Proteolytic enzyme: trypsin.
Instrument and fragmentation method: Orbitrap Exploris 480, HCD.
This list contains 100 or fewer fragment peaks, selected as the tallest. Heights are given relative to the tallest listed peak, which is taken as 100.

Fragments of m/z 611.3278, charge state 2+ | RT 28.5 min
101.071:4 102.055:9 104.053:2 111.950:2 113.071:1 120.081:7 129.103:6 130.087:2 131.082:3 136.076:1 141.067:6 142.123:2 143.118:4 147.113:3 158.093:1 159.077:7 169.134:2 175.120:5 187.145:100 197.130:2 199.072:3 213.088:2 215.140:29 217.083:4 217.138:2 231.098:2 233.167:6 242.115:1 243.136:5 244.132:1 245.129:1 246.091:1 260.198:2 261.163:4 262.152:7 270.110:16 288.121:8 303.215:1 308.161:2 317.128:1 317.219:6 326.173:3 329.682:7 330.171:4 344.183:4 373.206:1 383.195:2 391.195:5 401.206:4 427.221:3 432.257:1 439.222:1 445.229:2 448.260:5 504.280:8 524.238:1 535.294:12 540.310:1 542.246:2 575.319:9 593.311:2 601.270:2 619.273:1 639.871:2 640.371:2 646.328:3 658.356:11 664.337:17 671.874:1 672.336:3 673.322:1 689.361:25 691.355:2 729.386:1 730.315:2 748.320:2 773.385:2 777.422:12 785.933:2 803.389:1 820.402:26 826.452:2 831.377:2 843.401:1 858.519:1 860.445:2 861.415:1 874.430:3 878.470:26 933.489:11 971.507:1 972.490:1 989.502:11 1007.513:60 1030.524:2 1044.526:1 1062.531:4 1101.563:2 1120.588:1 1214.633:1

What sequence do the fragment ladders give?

The precursor's neutral mass is 1220.641 Da, given m/z 611.3278 and charge 2+.

The y ions, taken from the C-terminus, build up from water plus a proton (19.018):
y1 147.113: +128.095 = K
y2 260.198: +113.085 = L/I
y3 317.219: +57.021 = G
y4 448.260: +131.041 = M
y5 535.294: +87.034 = S
y6 664.337: +129.043 = E
y7 777.422: +113.085 = L/I
y8 878.470: +101.048 = T
y9 1007.513: +129.043 = E
y10 1120.588: +113.075 = L/I
MH+ - last y ion: 101.06 = T

b series, N-terminal residue first, counted from a proton (1.007):
b2 215.140: +214.133 = a gap, perhaps L/I + T
b3 344.183: +129.043 = E
b4 445.229: +101.046 = T

The peptide in the match is TIETIESMGLK, at 1220.632 Da by calculation. Telling L from I takes more than these masses.

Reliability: high
Explained peaks: 147.113 y1, 260.198 y2, 317.219 y3, 448.260 y4, 535.294 y5, 664.337 y6, 777.422 y7, 878.470 y8, 1007.513 y9, 1120.588 y10, 215.140 b2, 344.183 b3, 445.229 b4, 129.103 y1-H2O, 130.087 y1-NH3, 646.328 y6-H2O, 989.502 y9-H2O, 197.130 b2-H2O, 326.173 b3-H2O, 427.221 b4-H2O, 540.310 b5-H2O, 187.145 a2, 199.072 internal-ES-H2O, 213.088 internal-ET-H2O, 217.083 internal-ES, 231.098 internal-ET, 243.136 internal-IE, 102.055 imm(E), 104.053 imm(M)
Likely interfering peptide: ASELMNALESR, 2+, precursor 610.80. Ions: 159.077 b2, 175.120 y1, 262.152 y2, 288.121 b3, 391.195 y3, 401.206 b4, 504.280 y4, 575.319 y5, 689.361 y6, 820.402 y7, 933.489 y8, 1062.531 y9